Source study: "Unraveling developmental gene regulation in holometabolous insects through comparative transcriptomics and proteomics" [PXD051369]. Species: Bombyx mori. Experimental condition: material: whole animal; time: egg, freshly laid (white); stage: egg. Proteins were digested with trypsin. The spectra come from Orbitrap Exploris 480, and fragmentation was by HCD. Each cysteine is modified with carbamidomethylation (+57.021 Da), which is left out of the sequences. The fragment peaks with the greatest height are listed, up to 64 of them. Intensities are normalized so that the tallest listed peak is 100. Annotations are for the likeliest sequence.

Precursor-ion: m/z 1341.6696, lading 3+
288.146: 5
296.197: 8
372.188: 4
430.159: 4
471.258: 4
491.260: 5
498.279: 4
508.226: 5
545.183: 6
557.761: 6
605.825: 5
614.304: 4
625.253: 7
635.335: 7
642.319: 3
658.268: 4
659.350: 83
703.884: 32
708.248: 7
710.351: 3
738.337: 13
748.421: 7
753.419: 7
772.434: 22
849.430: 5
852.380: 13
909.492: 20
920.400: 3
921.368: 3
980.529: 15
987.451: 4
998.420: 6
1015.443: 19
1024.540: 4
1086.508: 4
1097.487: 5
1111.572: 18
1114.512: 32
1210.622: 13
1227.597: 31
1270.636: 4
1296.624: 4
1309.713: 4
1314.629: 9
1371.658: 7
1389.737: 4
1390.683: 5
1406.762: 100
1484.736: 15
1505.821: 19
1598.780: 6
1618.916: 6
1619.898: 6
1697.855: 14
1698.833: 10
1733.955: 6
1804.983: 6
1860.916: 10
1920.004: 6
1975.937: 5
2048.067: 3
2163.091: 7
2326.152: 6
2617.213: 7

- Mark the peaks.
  {"296.197": "internal VPV", "372.188": "internal SGIN", "430.159": "internal N[Deamidated]QDA", "491.260": "y5", "498.279": "internal PVVMA", "508.226": "b8++", "557.761": "b9++", "605.825": "y12++", "614.304": "b10++", "625.253": "b5", "635.335": "internal PVVMAH", "642.319": "y7-NH3", "659.350": "y7", "703.884": "y14++", "738.337": "b6", "753.419": "y15++", "772.434": "y8", "849.430": "b15++", "852.380": "b7", "909.492": "y9", "980.529": "y10", "987.451": "a8", "998.420": "b8-NH3", "1015.443": "b8", "1024.540": "y20++", "1097.487": "b9-NH3", "1111.572": "y11", "1114.512": "b9", "1227.597": "b10", "1296.624": "b11-H2O", "1309.713": "y13", "1314.629": "b11", "1371.658": "b12", "1389.737": "y14-NH3", "1406.762": "y14", "1484.736": "b13", "1505.821": "y15", "1598.780": "b14", "1618.916": "y16", "1697.855": "b15", "1733.955": "y17", "1804.983": "y18", "1860.916": "b16", "1920.004": "y19", "1975.937": "b17", "2048.067": "y20", "2163.091": "y21", "2326.152": "y22"}

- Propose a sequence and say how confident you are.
  - HVCNNLNYVISGINVYN[Deamidated]QDADIVPVVMAHLPAGTSAR (firm, 99%)

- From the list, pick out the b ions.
  b5, b6, b7, b8, b9, b10, b11, b12, b13, b14, b15, b16 and b17.